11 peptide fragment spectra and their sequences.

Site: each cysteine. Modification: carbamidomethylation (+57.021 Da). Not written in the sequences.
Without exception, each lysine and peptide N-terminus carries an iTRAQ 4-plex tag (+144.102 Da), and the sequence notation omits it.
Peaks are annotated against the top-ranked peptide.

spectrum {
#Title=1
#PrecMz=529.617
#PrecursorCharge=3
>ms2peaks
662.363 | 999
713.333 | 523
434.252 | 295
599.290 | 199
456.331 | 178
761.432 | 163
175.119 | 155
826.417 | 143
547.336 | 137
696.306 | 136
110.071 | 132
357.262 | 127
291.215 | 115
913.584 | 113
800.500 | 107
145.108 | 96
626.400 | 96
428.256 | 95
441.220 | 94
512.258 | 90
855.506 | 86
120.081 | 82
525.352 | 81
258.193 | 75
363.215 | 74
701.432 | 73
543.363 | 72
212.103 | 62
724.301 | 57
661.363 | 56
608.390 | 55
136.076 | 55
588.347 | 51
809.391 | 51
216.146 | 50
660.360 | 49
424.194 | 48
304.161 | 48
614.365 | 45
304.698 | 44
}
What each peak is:
- 175.12: y1 +R
- 304.16: y2 +E
- 441.22: y3 +H
- 512.26: y4 +A
- 599.29: y5 +S
- 713.33: y6 +N
- 826.42: y7 +I
- 216.15: b1 +A
- 363.22: b2 +F
- 434.25: b3 +A
- 547.34: b4 +L
- 662.36: b5 +D
- 761.43: b6 +V
- 424.19: y3-NH3
- 696.31: y6-NH3
- 809.39: y7-NH3
- 110.07: immonium H
- 120.08: immonium F
- 145.11: whole tag
Peptide matches:
1. AFALDVINSAHER: 0.99
Taxon: Mus musculus

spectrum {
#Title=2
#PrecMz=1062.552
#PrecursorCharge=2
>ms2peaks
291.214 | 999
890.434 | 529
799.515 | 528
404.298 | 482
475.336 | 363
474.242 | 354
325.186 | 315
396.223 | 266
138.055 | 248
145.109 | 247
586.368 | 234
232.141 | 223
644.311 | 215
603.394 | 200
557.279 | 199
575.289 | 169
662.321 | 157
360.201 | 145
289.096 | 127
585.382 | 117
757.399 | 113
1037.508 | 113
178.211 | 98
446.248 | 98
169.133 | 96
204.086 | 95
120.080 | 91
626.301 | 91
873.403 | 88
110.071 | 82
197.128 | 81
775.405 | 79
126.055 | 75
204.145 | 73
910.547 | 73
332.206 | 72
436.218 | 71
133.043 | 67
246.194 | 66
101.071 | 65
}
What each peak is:
- 291.21: y1 +K
- 404.30: y2 +I
- 475.34: y3 +A
- 603.39: y4 +Q
- 799.52: y6 +PV
- 232.14: b1 +S
- 360.20: b2 +Q
- 474.24: b3 +N
- 575.29: b4 +T
- 662.32: b5 +S
- 775.41: b6 +L
- 890.43: b7 +D
- 1037.51: b8 +F
- 585.38: y4-H2O
- 586.37: y4-NH3
- 910.55: y7-NH3
- 557.28: b4-H2O
- 644.31: b5-H2O
- 757.40: b6-H2O
- 873.40: b7-NH3
- 204.15: a1
- 332.21: a2
- 446.25: a3
- 169.13: internal-PV-CO
- 197.13: internal-PV
- 289.10: internal-CQ
- 325.19: internal-QPV
- 396.22: internal-PVQA
- 101.07: immonium Q
- 120.08: immonium F
- 133.04: immonium C(cam)
- 145.11: whole tag
Peptide matches:
1. SQNTSLDFCQPVQAIK: 0.99
Taxon: Mus musculus

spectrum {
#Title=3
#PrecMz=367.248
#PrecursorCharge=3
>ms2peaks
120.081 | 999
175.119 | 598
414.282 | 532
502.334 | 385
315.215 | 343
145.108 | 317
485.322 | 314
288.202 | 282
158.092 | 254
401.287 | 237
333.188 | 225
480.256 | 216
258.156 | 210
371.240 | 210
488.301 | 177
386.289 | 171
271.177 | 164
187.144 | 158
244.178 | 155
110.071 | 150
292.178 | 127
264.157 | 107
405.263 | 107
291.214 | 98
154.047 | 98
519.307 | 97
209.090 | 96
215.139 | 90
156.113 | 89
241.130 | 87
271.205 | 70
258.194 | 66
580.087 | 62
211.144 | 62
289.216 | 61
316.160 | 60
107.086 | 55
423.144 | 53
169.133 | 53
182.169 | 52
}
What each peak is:
- 175.12: y1 +R
- 288.20: y2 +L
- 401.29: y3 +L
- 502.33: y4 +T
- 244.18: b1 +V
- 315.22: b2 +A
- 414.28: b3 +V
- 485.32: b4 +A
- 158.09: y1-NH3
- 271.18: y2-NH3
- 386.29: a3
- 187.14: internal-LT-CO
- 215.14: internal-LT
- 145.11: whole tag
Peptide matches:
1. VAVALTLLR: 0.99

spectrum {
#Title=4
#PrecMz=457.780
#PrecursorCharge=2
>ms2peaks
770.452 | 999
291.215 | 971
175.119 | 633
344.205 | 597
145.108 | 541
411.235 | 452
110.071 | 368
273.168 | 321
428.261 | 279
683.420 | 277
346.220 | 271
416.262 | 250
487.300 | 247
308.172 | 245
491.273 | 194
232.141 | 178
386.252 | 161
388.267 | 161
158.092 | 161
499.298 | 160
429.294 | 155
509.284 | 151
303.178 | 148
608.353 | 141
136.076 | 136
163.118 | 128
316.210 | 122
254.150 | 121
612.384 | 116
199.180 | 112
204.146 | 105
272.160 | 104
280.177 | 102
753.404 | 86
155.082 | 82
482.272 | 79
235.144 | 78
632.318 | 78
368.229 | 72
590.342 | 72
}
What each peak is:
- 175.12: y1 +R
- 428.26: y4 +PGV
- 499.30: y5 +A
- 612.38: y6 +L
- 683.42: y7 +A
- 232.14: b1 +S
- 303.18: b2 +A
- 416.26: b3 +L
- 487.30: b4 +A
- 158.09: y1-NH3
- 411.24: y4-NH3
- 482.27: y5-NH3
- 204.15: a1
- 388.27: a3
- 254.15: internal-PGV
- 145.11: whole tag
Peptide matches:
1. SALAPGVR: 0.99
Taxon: Mus musculus

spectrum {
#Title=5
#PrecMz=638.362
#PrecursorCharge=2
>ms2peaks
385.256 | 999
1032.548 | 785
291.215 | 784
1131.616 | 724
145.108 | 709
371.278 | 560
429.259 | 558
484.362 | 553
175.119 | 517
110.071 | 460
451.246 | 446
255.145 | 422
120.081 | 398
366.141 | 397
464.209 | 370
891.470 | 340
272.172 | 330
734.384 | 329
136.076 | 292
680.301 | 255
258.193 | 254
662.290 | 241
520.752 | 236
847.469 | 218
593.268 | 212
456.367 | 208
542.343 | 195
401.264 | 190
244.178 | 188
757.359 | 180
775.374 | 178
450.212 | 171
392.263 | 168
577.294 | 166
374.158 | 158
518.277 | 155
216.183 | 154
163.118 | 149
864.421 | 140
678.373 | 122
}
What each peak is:
- 175.12: y1 +R
- 272.17: y2 +P
- 385.26: y3 +L
- 734.38: y6 +SFD
- 847.47: y7 +I
- 1032.55: y9 +GQ
- 244.18: b1 +V
- 429.26: b3 +GQ
- 542.34: b4 +I
- 891.47: b7 +SFD
- 255.15: y2-NH3
- 216.18: a1
- 401.26: a3
- 120.08: immonium F
- 145.11: whole tag
Peptide matches:
1. VGQISFDLPR: 0.99
Taxon: Mus musculus

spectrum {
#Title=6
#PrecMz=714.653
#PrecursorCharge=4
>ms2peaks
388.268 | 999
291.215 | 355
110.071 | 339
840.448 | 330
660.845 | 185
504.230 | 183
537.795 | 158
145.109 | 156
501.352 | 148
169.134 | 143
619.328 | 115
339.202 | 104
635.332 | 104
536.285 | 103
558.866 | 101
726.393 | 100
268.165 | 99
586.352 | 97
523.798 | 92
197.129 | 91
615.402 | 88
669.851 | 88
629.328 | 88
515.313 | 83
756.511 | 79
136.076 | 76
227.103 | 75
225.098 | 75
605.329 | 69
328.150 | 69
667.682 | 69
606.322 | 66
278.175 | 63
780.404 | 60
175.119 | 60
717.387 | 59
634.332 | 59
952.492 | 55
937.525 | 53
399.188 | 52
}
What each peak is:
- 291.22: y1 +K
- 388.27: y2 +P
- 501.35: y3 +L
- 756.51: y6 +AAI
- 536.29: b3 +YLD
- 937.53: b5 +KE
- 537.80: b6++ +H
- 619.33: b7++ +Y
- 669.85: b8++ +T
- 726.39: b9++ +L
- 840.45: b11++ +ID
- 606.32: b12+++ +H
- 952.49: b13++ +S
- 635.33: b13+++
- 667.68: b14+++ +P
- 660.85: b8-H2O++
- 717.39: b9-H2O++
- 169.13: internal-PV-CO
- 197.13: internal-PV
- 225.10: internal-HS
- 268.17: internal-PVA
- 339.20: internal-PVAA
- 110.07: immonium H
- 136.08: immonium Y
- 145.11: whole tag
Peptide matches:
1. YLDKEHYTLIDHSPVAAILPK: 0.99
Taxon: Mus musculus

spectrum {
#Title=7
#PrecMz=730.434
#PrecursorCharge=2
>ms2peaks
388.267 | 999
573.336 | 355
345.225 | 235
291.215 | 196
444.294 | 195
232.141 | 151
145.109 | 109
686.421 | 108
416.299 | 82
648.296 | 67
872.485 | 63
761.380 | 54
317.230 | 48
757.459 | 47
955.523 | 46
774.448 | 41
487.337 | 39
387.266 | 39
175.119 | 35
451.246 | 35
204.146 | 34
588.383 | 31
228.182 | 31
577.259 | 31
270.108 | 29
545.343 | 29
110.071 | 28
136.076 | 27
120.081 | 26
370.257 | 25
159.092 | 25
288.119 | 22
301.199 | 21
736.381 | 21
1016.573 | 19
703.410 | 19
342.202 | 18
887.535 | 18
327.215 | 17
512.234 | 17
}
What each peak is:
- 291.22: y1 +K
- 388.27: y2 +P
- 487.34: y3 +V
- 588.38: y4 +T
- 703.41: y5 +D
- 774.45: y6 +A
- 887.54: y7 +I
- 1016.57: y8 +E
- 232.14: b1 +S
- 345.23: b2 +L
- 444.29: b3 +V
- 573.34: b4 +E
- 686.42: b5 +I
- 757.46: b6 +A
- 872.49: b7 +D
- 370.26: y2-H2O
- 327.22: b2-H2O
- 955.52: b8-H2O
- 204.15: a1
- 317.23: a2
- 416.30: a3
- 545.34: a4
- 270.11: internal-ADT-H2O
- 288.12: internal-ADT
- 342.20: internal-LVE
- 145.11: whole tag
Peptide matches:
1. SLVEIADTVPK: 0.99

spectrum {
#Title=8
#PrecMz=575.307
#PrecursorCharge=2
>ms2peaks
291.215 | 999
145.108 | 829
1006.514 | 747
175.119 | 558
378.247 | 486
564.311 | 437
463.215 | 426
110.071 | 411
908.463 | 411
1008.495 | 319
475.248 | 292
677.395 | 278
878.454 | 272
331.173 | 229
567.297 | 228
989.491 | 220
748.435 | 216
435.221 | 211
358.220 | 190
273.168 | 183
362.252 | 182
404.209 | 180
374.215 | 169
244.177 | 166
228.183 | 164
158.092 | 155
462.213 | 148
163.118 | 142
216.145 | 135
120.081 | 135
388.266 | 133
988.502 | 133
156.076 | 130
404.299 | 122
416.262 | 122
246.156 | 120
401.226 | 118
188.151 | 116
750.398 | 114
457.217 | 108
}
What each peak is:
- 175.12: y1 +R
- 246.16: y2 +A
- 273.17: b1 +Q
- 401.23: b2 +Q
- 158.09: y1-NH3
- 120.08: immonium F
- 145.11: whole tag
Peptide matches:
1. QQVEQFAR: 0.90
Taxon: Mus musculus

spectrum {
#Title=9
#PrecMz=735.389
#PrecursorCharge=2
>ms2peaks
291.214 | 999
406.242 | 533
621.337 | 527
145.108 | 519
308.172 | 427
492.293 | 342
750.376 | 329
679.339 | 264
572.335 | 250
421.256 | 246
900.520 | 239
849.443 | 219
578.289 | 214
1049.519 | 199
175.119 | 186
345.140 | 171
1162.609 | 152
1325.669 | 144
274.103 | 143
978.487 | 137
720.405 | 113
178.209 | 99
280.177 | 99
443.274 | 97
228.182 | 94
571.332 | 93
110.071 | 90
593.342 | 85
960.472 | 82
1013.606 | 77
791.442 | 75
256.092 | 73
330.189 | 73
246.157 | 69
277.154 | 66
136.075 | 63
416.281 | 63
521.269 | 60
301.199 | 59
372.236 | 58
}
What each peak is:
- 291.21: y1 +K
- 406.24: y2 +D
- 521.27: y3 +D
- 578.29: y4 +G
- 679.34: y5 +T
- 750.38: y6 +A
- 849.44: y7 +V
- 978.49: y8 +E
- 1049.52: y9 +A
- 1162.61: y10 +L
- 308.17: b1 +Y
- 421.26: b2 +L
- 492.29: b3 +A
- 621.34: b4 +E
- 720.41: b5 +V
- 791.44: b6 +A
- 960.47: y8-H2O
- 280.18: a1
- 593.34: a4
- 256.09: internal-TGD-H2O
- 274.10: internal-TGD
- 345.14: internal-ATGD
- 136.08: immonium Y
- 145.11: whole tag
Peptide matches:
1. YLAEVATGDDK: 0.99
Taxon: Mus musculus

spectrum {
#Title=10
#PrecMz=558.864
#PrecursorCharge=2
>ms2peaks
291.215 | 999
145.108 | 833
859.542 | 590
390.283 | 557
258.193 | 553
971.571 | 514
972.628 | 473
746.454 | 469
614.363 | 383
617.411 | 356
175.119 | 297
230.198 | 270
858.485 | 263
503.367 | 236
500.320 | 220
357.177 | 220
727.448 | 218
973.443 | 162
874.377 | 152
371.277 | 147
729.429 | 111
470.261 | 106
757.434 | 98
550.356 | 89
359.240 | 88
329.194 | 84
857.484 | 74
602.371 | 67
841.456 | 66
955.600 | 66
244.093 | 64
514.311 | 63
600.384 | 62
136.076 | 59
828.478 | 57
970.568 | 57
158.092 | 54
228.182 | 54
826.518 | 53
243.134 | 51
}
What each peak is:
- 291.22: y1 +K
- 390.28: y2 +V
- 503.37: y3 +L
- 617.41: y4 +N
- 746.45: y5 +E
- 859.54: y6 +I
- 258.19: b1 +I
- 371.28: b2 +I
- 500.32: b3 +E
- 614.36: b4 +N
- 727.45: b5 +L
- 826.52: b6 +V
- 600.38: y4-NH3
- 729.43: y5-NH3
- 230.20: a1
- 550.36: precursor-NH3++
- 243.13: internal-IE
- 244.09: internal-EN
- 357.18: internal-IEN
- 470.26: internal-IENL
- 145.11: whole tag
Peptide matches:
1. IIENLVK: 0.99
Taxon: Mus musculus

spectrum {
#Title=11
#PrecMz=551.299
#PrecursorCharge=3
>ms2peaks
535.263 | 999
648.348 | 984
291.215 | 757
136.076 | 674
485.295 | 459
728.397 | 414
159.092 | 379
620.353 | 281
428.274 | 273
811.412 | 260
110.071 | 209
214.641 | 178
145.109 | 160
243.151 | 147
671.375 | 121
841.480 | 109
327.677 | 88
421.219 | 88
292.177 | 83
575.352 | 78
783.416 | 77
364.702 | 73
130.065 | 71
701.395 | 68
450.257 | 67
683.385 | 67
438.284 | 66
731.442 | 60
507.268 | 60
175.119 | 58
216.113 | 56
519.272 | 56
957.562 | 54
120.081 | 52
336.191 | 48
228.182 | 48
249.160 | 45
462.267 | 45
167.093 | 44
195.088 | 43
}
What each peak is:
- 291.22: y1 +K
- 428.27: y2 +H
- 214.64: y2++
- 485.30: y3 +G
- 243.15: y3++
- 671.38: y4 +W
- 336.19: y4++
- 728.40: y5 +G
- 364.70: y5++
- 841.48: y6 +I
- 292.18: b1 +F
- 421.22: b2 +E
- 535.26: b3 +N
- 648.35: b4 +I
- 811.41: b5 +Y
- 327.68: y4-NH3++
- 507.27: a3
- 620.35: a4
- 783.42: a5
- 167.09: internal-GH-CO
- 195.09: internal-GH
- 110.07: immonium H
- 120.08: immonium F
- 136.08: immonium Y
- 159.09: immonium W
- 145.11: whole tag
Peptide matches:
1. FENIYIGWGHK: 0.99
Taxon: Mus musculus

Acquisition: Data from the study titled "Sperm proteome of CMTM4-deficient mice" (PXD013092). Sample source (organism): Mus musculus. The sample: material: sperm; itraq mix: Cmtm4 knockout and wild type. Peptides were generated by digestion with trypsin. Instrument for these spectra: Q Exactive.